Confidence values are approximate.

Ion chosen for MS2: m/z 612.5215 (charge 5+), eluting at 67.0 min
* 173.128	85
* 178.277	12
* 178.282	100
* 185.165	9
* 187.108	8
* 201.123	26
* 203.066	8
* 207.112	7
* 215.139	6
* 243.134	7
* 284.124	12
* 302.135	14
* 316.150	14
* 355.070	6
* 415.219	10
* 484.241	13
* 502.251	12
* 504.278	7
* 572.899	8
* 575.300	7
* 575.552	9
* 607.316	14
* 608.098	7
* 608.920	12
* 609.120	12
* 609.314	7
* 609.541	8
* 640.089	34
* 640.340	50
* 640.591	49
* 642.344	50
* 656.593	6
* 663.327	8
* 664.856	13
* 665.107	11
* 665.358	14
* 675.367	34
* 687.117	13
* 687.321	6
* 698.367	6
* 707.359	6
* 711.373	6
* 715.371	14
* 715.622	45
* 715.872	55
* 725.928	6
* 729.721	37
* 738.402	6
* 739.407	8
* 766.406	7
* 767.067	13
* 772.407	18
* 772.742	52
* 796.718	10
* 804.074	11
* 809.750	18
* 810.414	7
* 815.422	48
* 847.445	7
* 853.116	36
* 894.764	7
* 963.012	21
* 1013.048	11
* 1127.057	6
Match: SIDSVIEQYVSVVRPMHNQFVEPTKR
Estimated probability: 90%
Alternative assignments: -
Mass error: +0.2 ppm
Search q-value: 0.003
Protein match: Uridine kinase (udk, O32033)
Residues: 153-178
Precursor neutral mass: 3057.571 Da
Order not shown by the fragments: S1-I2, S4-V5, S11-V21, E22-R26
Peaks accounted for:
- a2, 173.128
- b2, 201.123
- internal-DSV-H2O, 284.124
- internal-DSV, 302.135
- b3, 316.150
- internal-IDSV, 415.219
- b5-H2O, 484.241
- b5, 502.251
- precursor-H2O^5, 608.920
- precursor-NH3^5, 609.120
- y16+++, 642.344
- y17+++, 675.367
- y18+++, 729.721
- y19+++, 772.407
- b21+++, 810.414
- y20+++, 815.422
- y21+++, 853.116
- y16++, 963.012

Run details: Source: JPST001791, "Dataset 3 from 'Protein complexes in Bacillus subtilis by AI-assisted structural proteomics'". The specimen is from Bacillus subtilis subsp. subtilis str. 168. Experimental condition: strain: 168; material: cells, soluble proteome; treatment: in-cell crosslinking with DSSO; extract: crosslinked peptides enriched by cation exchange and size exclusion chromatography. Protease used: trypsin. MS used: Orbitrap Fusion Lumos.